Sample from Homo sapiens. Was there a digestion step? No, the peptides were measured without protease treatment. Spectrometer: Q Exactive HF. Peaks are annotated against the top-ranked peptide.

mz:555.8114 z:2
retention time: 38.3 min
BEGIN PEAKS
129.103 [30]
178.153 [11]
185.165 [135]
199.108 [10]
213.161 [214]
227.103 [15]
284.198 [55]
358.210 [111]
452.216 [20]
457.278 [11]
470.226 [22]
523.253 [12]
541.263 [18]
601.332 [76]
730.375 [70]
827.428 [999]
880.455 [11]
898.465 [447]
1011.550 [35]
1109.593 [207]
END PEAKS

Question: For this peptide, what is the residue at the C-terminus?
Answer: K, lysine.

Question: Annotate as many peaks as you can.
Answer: {"y3 +PNK": 358.210, "y4 +V": 457.278, "y6 +GS": 601.332, "y7 +E": 730.375, "y8 +P": 827.428, "y9 +A": 898.465, "y10 +L": 1011.550, "b2 +VL": 213.161, "b3 +A": 284.198, "y1-H2O": 129.103, "y9-H2O": 880.455, "a2": 185.165, "PE-CO internal": 199.108, "PE internal": 227.103, "PEGSV internal": 470.226}

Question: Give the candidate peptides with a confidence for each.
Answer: VLAPEGSVPNK 99%

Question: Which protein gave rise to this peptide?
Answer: Ras GTPase-activating protein-binding protein 2 (G3BP2, Q9UN86), residues 113 to 123.

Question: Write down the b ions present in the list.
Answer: b2 and b3.